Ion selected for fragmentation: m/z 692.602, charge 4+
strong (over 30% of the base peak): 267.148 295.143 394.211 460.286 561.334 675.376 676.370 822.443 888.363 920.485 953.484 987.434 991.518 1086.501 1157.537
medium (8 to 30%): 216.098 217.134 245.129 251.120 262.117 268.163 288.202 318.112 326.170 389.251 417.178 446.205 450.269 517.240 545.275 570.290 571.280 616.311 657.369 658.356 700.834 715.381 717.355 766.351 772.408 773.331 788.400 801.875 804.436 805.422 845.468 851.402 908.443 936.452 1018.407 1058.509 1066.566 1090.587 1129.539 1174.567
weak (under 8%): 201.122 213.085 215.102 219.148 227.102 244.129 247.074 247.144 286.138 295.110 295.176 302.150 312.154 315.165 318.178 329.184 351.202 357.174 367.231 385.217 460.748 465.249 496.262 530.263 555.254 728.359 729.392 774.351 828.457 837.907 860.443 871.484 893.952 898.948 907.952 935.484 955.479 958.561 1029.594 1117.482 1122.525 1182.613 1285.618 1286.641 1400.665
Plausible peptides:
  RVEADSDDVVAKDMAVLMFNTATLR | confident
PTMs: none
Explained intensity: 57%
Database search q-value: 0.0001
From protein: Heat shock protein 83 (AaeL_AAEL012827, A0A1S4FX86)
Protein positions: 707-731
Taxon: Aedes aegypti
Peak identities: y2 at 288.202; y3 at 389.251; y4 at 460.286; y5 at 561.334; y6 at 675.376; y7 at 822.443; y8 at 953.484; y9 at 1066.566; b3 at 385.217; b5 at 571.280; b7 at 773.331; b8 at 888.363; b9 at 987.434; b10 at 1086.501; b11 at 1157.537; b13 at 1400.665; b13 2+ at 700.834; b14 2+ at 766.351; b15 2+ at 801.875; b16 2+ at 851.402; b17 2+ at 907.952; y6-H2O at 657.369; y6-NH3 at 658.356; y6-H2O 2+ at 329.184; y7-H2O at 804.436; y7-NH3 at 805.422; y8-NH3 at 936.452; b17-H2O 2+ at 898.948; a10 at 1058.509; a11 at 1129.539; int DV at 215.102; int NT at 216.098; int LM-CO at 217.134; int KD at 244.129; int LM at 245.129; int DM at 247.074; int FN at 262.117; int MAV at 302.150; int AKD at 315.165; int DMA at 318.112; int DMAV at 417.178; int AKDM at 446.205

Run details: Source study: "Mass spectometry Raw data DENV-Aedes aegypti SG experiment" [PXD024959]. The study covers Aedes aegypti and Dengue virus. The protein sample was treated with trypsin for digestion.